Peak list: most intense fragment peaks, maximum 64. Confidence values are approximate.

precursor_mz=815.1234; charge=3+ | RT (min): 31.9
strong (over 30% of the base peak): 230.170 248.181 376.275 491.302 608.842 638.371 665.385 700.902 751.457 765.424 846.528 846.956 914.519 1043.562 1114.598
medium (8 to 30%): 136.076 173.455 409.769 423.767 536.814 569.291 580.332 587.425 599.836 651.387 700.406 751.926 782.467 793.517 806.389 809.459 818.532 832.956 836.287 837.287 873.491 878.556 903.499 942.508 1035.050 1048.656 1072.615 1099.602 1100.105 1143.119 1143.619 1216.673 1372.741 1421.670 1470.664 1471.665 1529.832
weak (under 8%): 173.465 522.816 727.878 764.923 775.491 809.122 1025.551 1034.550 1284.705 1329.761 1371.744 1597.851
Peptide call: [TMT6plex]-K[TMT6plex]MGAPESGLAEYLFDK[TMT6plex] - secure, 99%
Molecular formula: C103[13C]12H182N21[15N]3O31S
Mass error: +1.9 ppm
Order not fixed by the main ion series: M2-G3, P5-E6
Annotation: 765.424 [b11²⁺], 638.371 [y3], 665.385 [b9²⁺], 700.902 [b10²⁺], 376.275 [y1], 608.842 [b8²⁺], 751.457 [y4], 230.170 [tag ion], 914.519 [y5], 846.956 [b12²⁺], 1114.598 [y7], 491.302 [y2], 1043.562 [y6], 846.528 [b4], 536.814 [b6²⁺], 423.767 [b4²⁺], 580.332 [b7²⁺], 903.499 [b13²⁺], 809.459 [precursor-H2O³⁺ iso1], 818.532 [a4], 136.076 [Imm-Y], 1216.673 [b8], 1035.050 [b15²⁺ iso1], 1529.832 [b11], 1372.741 [y10 iso1], 587.425 [b1], 1072.615 [b6], 599.836 [b8-H2O²⁺], 809.122 [precursor-H2O³⁺], 1371.744 [y10], 1034.550 [b15²⁺], 1025.551 [y6-H2O], 1284.705 [y9], 1329.761 [b9], 775.491 [b3]

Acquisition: The sample originates from Homo sapiens. Sample conditions: material: sperm from semen; clinical group: normal. Protein cleavage by trypsin. Fragmentation was carried out by HCD, with Orbitrap Fusion as the instrument.